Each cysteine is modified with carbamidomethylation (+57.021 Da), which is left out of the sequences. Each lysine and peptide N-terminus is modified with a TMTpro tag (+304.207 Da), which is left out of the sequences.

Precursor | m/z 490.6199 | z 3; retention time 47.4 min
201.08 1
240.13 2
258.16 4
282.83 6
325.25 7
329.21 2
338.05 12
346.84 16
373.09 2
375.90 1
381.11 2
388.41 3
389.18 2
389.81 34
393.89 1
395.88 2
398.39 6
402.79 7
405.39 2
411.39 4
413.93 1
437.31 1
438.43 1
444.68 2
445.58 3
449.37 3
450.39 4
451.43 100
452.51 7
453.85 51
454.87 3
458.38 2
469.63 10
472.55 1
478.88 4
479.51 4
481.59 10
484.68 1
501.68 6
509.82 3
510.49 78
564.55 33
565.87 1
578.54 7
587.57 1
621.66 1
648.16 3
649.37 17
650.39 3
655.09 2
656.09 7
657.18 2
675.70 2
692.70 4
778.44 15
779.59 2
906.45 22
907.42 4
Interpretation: EQTDQLK (confidence 50%); else anything else (confidence 50%)
Labelled peaks:
201.08 1 unknown
240.13 2 unknown
258.16 4 unknown
282.83 6 y2²⁺
325.25 7 unknown
329.21 2 unknown
338.05 12 unknown
346.84 16 y3²⁺
373.09 2 unknown
375.90 1 unknown
381.11 2 unknown
388.41 3 unknown
389.18 2 unknown
389.81 34 b4²⁺
393.89 1 unknown
395.88 2 unknown
398.39 6 unknown
402.79 7 unknown
405.39 2 unknown
411.39 4 unknown
413.93 1 unknown
437.31 1 unknown
438.43 1 unknown
444.68 2 unknown
445.58 3 unknown
449.37 3 unknown
450.39 4 unknown
451.43 100 y1
452.51 7 y1 13C
453.85 51 b5²⁺
454.87 3 unknown
458.38 2 unknown
469.63 10 unknown
472.55 1 unknown
478.88 4 unknown
479.51 4 unknown
481.59 10 unknown
484.68 1 unknown
501.68 6 unknown
509.82 3 unknown
510.49 78 b6²⁺
564.55 33 y2
565.87 1 unknown
578.54 7 unknown
587.57 1 unknown
621.66 1 unknown
648.16 3 unknown
649.37 17 unknown
650.39 3 unknown
655.09 2 unknown
656.09 7 unknown
657.18 2 unknown
675.70 2 unknown
692.70 4 y3
778.44 15 b4
779.59 2 b4 13C
906.45 22 b5
907.42 4 b5 13C

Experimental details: This sample is of Mus musculus origin. Experimental condition: material: retina; mixed conditions: nine mouse strains at 4, 12 and 18 months, both sexes, plus pooled carrier channel. Digestion of the proteins employed trypsin. Fragmentation was carried out by CID, with Orbitrap Eclipse as the instrument. The fragment scans are low resolution (about ±0.5 m/z).